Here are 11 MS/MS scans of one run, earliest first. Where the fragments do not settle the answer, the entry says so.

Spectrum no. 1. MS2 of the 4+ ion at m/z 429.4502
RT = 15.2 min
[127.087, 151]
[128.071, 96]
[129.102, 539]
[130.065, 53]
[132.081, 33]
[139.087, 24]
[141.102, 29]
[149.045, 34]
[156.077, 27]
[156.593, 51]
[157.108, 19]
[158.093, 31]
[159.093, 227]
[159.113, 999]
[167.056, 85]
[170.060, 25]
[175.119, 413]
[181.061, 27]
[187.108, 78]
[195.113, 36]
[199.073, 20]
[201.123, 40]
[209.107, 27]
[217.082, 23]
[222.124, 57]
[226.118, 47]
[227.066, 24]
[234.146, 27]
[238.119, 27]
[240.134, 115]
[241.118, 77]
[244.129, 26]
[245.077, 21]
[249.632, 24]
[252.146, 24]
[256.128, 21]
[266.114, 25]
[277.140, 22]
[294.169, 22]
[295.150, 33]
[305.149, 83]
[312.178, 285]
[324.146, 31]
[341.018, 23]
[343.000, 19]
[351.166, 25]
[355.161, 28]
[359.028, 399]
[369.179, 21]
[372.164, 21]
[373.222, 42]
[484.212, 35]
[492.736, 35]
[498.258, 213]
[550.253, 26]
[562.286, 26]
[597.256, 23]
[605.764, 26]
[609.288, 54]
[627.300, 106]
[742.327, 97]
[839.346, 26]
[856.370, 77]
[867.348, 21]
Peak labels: none
Plausible peptides: none found
Neutral mass: 1713.772 Da

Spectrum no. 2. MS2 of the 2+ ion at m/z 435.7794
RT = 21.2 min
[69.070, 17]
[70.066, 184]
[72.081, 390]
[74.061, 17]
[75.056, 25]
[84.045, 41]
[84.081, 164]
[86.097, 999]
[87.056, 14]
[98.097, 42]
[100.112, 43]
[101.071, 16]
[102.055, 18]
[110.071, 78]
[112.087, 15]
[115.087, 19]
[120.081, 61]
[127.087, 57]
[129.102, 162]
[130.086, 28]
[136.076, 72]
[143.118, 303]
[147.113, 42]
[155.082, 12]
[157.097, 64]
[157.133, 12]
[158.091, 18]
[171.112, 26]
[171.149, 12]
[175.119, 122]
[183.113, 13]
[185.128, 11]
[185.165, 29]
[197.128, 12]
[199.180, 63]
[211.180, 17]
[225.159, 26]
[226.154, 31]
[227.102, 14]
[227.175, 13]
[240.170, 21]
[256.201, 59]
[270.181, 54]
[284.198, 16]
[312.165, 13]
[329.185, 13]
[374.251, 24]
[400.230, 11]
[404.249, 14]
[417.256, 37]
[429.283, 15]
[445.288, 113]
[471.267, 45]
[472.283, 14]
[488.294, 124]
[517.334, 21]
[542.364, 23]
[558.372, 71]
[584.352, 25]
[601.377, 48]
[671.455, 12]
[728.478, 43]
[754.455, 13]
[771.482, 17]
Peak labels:
immonium V	72.081
immonium L/I	86.097
immonium R-NH3	112.087
a2	129.102
GL-CO internal	143.118
b2	157.097
IA-CO internal	157.133
y1-NH3	158.091
GL internal	171.112
y1	175.119
IA internal	185.128
LI-CO internal	199.180
LI internal	227.175
b3	270.181
GLI internal	284.198
y3-NH3	400.230
y3	417.256
y4-NH3	471.267
y4	488.294
y5-NH3	584.352
y5	601.377
y7-NH3	754.455
y7	771.482
Plausible peptides:
  VGLIAAK[Carbamyl]R - fairly high, 90%
Calculated monoisotopic mass: 869.5447 Da | Error: -0.5 ppm | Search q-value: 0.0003 | Neutral mass: 869.544 Da | Residues the ladder does not order: A6-K7

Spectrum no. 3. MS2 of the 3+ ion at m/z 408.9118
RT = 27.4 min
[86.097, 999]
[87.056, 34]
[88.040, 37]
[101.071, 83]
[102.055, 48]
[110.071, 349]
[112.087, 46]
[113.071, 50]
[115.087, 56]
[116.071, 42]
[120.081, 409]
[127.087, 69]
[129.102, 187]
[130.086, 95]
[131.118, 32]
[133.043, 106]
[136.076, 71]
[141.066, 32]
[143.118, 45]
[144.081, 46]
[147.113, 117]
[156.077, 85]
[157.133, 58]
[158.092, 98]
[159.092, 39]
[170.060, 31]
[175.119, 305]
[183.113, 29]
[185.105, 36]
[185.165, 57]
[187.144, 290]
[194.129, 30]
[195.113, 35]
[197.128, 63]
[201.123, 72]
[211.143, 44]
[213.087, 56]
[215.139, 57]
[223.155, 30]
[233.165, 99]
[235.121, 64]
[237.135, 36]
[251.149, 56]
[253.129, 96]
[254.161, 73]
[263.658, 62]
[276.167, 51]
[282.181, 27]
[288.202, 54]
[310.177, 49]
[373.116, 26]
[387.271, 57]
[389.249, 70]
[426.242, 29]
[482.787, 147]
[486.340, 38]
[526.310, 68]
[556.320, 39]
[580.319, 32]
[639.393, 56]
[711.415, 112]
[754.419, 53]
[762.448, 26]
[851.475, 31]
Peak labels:
immonium L/I	86.097
immonium R-NH3	112.087
immonium F	120.081
y1-NH3	158.092
y1	175.119
a2	233.165
y2	288.202
RPTA internal	426.242
y9++	482.787
y10++	556.320
PRPTAG internal	580.319
y7	711.415
Plausible peptides:
  IFPRPTAGPLR - high, 98%
Calculated monoisotopic mass: 1223.7139 Da | Error: -0.2 ppm | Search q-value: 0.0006 | Neutral mass: 1223.714 Da | Residues the ladder does not order: P3-R4, P5-P9

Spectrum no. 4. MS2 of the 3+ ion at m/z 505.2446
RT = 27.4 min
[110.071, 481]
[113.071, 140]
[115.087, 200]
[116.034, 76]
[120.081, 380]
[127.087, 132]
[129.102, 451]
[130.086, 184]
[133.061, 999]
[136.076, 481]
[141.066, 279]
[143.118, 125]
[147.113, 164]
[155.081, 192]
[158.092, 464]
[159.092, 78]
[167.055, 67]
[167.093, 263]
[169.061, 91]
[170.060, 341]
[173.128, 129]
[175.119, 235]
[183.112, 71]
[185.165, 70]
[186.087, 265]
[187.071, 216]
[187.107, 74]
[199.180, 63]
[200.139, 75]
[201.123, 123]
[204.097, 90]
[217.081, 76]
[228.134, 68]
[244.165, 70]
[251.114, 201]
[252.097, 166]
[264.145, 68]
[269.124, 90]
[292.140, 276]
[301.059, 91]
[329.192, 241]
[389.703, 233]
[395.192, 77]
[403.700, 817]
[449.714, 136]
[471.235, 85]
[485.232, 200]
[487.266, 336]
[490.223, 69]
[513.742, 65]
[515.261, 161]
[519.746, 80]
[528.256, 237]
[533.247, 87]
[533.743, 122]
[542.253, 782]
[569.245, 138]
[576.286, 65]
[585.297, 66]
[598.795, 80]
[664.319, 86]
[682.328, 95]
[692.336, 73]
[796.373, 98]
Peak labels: none
Plausible peptides: unidentified
Neutral mass: 1512.712 Da

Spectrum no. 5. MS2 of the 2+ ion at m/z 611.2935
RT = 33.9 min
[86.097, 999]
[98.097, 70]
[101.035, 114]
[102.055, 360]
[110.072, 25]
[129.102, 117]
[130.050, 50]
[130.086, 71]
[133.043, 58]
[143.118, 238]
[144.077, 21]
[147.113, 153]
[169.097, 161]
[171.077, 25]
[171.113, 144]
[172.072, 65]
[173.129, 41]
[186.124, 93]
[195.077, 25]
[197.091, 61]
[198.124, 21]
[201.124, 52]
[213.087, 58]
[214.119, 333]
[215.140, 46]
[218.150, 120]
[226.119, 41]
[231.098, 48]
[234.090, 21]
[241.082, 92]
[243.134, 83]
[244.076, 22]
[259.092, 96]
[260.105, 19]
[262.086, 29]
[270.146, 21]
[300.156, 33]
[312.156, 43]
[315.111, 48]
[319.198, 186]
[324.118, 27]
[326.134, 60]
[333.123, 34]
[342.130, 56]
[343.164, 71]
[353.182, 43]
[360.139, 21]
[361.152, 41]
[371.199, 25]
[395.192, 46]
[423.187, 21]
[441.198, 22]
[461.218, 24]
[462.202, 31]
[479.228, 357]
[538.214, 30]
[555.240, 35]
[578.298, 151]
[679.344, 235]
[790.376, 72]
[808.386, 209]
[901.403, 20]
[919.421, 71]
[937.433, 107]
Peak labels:
immonium L/I	86.097
immonium E	102.055
y1-H2O	129.102
y1-NH3	130.086
immonium C(cam)	133.043
GL-CO internal	143.118
a2	144.077
y1	147.113
GL internal	171.113
b2	172.072
y2-NH3	201.124
ET-H2O internal	213.087
LE-CO internal	215.140
y2	218.150
ET internal	231.098
C[Carbamidomethyl]T-CO internal	234.090
EE-H2O internal	241.082
LE internal	243.134
C[Carbamidomethyl]T-H2O internal	244.076
EE internal	259.092
VC[Carbamidomethyl] internal	260.105
C[Carbamidomethyl]T internal	262.086
GLE internal	300.156
C[Carbamidomethyl]TA-H2O internal	315.111
y3	319.198
C[Carbamidomethyl]TA internal	333.123
EET-H2O internal	342.130
EET internal	360.139
TVC[Carbamidomethyl] internal	361.152
y4-H2O	461.218
y4-NH3	462.202
y4	479.228
y5	578.298
y6	679.344
y7-H2O	790.376
y7	808.386
y8-H2O	919.421
y8	937.433
Plausible peptides:
  NGLEETVC[Carbamidomethyl]TAK - high, 99%
Calculated monoisotopic mass: 1220.5707 Da | Error: +1.4 ppm | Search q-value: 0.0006 | Neutral mass: 1220.572 Da | Peptide ends: one end was not made by the enzyme | Residues the ladder does not order: N1-G2

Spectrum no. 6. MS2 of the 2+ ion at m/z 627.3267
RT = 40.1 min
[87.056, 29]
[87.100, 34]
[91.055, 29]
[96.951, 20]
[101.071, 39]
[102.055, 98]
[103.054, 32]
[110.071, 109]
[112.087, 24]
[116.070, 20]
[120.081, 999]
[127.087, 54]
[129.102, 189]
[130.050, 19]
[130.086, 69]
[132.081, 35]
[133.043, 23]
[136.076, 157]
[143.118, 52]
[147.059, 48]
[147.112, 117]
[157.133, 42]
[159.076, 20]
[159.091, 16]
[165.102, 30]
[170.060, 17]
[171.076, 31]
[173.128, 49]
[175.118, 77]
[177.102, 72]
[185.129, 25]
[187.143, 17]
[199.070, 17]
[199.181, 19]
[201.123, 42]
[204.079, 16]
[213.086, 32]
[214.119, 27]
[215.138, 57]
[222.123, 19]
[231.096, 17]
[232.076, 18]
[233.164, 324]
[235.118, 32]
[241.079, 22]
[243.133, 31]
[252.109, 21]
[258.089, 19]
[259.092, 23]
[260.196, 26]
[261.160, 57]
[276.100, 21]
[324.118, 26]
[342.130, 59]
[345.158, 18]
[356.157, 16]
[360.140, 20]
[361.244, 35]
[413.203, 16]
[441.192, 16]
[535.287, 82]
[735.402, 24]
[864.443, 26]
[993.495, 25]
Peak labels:
immonium E	102.055
immonium F	120.081
y1-H2O	129.102
y1-NH3	130.086
y1	147.112
TV-CO internal	173.128
TL-CO internal	187.143
TV internal	201.123
ET-H2O internal	213.086
TL internal	215.138
ET internal	231.096
a2	233.164
EE-H2O internal	241.079
LE internal	243.133
C[Propionamide]T-H2O internal	258.089
EE internal	259.092
y2	260.196
b2	261.160
C[Propionamide]T internal	276.100
EET-H2O internal	342.130
EET internal	360.140
y3	361.244
y4	535.287
y6	735.402
y7	864.443
y8	993.495
Plausible peptides:
  FLEETVC[Propionamide]TLK - fairly high, 90%
Calculated monoisotopic mass: 1252.6373 Da | Error: +1.2 ppm | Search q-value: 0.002 | Neutral mass: 1252.639 Da | Residues the ladder does not order: F1-L2, T5-V6

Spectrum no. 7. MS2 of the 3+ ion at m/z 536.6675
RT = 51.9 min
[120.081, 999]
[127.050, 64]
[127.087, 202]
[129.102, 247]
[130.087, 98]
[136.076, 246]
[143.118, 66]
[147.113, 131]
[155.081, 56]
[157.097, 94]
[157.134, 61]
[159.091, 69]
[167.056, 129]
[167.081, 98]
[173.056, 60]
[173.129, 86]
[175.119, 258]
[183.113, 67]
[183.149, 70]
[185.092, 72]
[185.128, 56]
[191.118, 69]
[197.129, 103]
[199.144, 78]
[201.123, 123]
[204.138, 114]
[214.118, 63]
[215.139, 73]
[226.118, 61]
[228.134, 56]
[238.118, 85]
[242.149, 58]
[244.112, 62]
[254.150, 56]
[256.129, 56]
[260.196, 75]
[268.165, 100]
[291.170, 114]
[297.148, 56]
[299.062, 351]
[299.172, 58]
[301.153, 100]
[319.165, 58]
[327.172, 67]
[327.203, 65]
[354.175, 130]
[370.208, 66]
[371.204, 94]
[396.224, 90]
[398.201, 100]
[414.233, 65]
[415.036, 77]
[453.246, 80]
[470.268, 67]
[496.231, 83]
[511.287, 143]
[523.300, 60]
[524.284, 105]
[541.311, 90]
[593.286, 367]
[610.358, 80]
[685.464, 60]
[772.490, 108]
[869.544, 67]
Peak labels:
y1-H2O	129.102
y1-NH3	130.087
y1	147.113
y2	260.196
b3-NH3	354.175
b3	371.204
b4-NH3	453.246
b4	470.268
b5-H2O	523.300
b5-NH3	524.284
b5	541.311
y7	685.464
y8	772.490
y9	869.544
Plausible peptides:
  QAK[Carbamyl]VAVVPSAAALVIK - medium, 80%
  [Carbamyl]-QAKVAVVPSAAALVIK - very low, 5%
Neutral mass: 1606.981 Da

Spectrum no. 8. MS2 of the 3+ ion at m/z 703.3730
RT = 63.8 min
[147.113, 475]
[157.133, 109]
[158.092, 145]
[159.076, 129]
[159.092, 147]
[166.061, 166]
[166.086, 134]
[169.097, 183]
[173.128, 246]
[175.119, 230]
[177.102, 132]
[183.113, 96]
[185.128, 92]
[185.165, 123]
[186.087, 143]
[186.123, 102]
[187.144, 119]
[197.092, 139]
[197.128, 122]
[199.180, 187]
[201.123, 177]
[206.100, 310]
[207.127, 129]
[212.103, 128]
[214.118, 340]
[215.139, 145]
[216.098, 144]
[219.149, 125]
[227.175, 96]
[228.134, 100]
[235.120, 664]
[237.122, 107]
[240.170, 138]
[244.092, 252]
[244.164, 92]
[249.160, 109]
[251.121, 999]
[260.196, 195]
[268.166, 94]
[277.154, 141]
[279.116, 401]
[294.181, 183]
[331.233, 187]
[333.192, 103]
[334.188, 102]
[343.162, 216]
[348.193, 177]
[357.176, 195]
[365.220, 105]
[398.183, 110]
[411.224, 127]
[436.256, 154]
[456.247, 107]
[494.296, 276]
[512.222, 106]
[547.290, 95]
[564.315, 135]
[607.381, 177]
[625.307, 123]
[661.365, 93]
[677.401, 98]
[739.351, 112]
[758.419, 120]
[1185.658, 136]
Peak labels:
y1	147.113
a2	251.121
y2	260.196
b2	279.116
y3	331.233
VPH internal	334.188
IYA internal	348.193
PHY internal	398.183
y4	494.296
PHYN internal	512.222
y5	607.381
PHYNL internal	625.307
PHYNLN internal	739.351
Plausible peptides:
  MFVPHYNLNANSIIYALK - low, 40%
  MFVPHYNLNANSILYALK - low, 40%
Neutral mass: 2107.097 Da

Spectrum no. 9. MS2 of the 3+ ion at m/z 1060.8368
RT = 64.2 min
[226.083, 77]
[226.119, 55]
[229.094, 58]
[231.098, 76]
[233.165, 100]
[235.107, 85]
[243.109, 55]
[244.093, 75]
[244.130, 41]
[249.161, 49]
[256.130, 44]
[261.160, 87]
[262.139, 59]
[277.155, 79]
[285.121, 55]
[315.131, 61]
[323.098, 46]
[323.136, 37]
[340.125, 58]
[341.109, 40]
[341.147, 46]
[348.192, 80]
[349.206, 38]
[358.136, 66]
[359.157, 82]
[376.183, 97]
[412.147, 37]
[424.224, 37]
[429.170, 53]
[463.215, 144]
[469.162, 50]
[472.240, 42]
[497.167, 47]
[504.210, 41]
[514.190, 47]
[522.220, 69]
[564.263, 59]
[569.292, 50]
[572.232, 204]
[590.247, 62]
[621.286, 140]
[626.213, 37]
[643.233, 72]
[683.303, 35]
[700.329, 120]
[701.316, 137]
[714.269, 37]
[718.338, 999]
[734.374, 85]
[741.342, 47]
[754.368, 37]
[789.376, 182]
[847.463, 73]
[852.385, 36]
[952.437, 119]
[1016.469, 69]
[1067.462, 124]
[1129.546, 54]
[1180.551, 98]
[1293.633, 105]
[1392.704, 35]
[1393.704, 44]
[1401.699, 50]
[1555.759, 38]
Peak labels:
APG internal	226.119
LF-CO internal	233.165
AY internal	235.107
QN internal	243.109
y2-H2O	244.130
YL-CO internal	249.161
PGT internal	256.130
LF internal	261.160
y2	262.139
YL internal	277.155
b3-H2O	285.121
AYL internal	348.192
QNN[Deamidated] internal	358.136
y3-NH3	359.157
y3	376.183
YLF internal	424.224
y4	463.215
b5-H2O	514.190
y5	564.263
PGTSND internal	572.232
y6	621.286
b6-H2O	643.233
y7-H2O	700.329
y7-NH3	701.316
b7-H2O	714.269
y7	718.338
y8	789.376
y9	952.437
y10	1067.462
y11	1180.551
y12	1293.633
y13	1392.704
y13 M+1	1393.704
y14	1555.759
Plausible peptides:
  SSQNN[Deamidated]EAYLFINDKYVLLDYAPGTSNDK - low, 45%
  SSQN[Deamidated]NEAYLFINDKYVLLDYAPGTSNDK - very low, 20%
  SSQNNEAYLFIN[Deamidated]DKYVLLDYAPGTSNDK - very low, 20%
Neutral mass: 3179.489 Da

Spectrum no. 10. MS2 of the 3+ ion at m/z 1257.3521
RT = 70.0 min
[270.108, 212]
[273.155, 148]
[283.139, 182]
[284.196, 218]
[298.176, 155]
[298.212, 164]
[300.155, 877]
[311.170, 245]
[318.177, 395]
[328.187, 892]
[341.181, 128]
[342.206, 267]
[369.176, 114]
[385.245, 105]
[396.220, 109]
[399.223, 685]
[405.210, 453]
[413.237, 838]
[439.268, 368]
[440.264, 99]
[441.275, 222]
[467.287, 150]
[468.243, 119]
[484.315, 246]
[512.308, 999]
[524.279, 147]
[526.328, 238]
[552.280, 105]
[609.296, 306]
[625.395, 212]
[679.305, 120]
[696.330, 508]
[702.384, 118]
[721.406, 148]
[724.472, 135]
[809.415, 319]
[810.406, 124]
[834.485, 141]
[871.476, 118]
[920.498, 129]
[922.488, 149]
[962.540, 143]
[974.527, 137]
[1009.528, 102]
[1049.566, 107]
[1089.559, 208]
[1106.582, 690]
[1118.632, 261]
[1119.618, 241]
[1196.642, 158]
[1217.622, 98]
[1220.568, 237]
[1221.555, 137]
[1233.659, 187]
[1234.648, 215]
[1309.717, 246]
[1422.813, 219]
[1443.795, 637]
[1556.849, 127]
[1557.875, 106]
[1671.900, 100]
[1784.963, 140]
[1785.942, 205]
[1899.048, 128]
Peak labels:
b4-H2O	341.181
y33++	1784.963
Plausible peptides:
  LSASGSISVFDNIQISNLNLSSFVQVLGFTLRSVR via the M+1 peak - low, 40%
  LSP[Oxidation]GDVVIIPAGHPVAISASSNLNLLGFGINAKNNQR - very low, 10%
Neutral mass: 3769.034 Da (M+1 peak)

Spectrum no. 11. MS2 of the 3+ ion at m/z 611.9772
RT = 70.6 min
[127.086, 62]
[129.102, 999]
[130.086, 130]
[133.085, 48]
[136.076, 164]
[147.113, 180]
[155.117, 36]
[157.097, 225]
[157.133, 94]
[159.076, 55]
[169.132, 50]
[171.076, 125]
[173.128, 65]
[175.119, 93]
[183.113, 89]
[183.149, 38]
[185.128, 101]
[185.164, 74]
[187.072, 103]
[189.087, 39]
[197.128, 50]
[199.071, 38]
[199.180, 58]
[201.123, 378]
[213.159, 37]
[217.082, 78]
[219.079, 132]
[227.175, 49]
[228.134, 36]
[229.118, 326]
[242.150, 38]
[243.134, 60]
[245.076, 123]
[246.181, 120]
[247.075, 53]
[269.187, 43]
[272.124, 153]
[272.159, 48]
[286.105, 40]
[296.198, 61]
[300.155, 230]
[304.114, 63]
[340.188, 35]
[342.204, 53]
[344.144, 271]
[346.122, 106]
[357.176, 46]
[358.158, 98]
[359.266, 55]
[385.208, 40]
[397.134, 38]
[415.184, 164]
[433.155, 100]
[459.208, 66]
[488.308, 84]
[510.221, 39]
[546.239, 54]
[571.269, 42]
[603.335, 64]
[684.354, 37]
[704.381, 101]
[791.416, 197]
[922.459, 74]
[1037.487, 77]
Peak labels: none
Plausible peptides: none found
Neutral mass: 1832.910 Da

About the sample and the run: Digested with trypsin. Peptide fragmentation: HCD.